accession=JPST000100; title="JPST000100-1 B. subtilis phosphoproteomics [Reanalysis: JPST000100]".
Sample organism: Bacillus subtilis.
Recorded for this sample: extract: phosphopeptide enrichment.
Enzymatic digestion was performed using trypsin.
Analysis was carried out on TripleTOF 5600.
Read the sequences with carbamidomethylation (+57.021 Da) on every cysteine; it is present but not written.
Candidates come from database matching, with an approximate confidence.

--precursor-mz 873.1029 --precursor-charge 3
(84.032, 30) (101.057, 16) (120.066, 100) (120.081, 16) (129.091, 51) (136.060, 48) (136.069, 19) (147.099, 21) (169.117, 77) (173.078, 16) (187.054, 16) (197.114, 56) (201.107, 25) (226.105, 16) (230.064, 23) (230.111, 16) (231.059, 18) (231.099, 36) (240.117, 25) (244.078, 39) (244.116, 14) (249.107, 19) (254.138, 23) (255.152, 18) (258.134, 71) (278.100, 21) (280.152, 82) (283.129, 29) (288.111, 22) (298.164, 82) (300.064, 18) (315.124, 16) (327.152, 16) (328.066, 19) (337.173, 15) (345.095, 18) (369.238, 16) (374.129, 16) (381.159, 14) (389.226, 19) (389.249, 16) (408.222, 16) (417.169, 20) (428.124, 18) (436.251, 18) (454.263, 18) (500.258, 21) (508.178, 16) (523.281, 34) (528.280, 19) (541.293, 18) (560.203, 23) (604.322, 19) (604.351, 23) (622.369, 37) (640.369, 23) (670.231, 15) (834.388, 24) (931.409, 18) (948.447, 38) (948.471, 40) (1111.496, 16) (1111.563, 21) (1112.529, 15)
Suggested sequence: EDLFLTAYAAYIAELVDRGTEEK
Probability correct: 60%
Could also be: GVPVTVGSVFTADQFYNDDSQIEK with an M+1 precursor (15%)
The evidence is split between these peptides.
Measured neutral mass: 2616.287 Da
Annotation (first sequence): {"immonium F": 120.081, "y7": 834.388}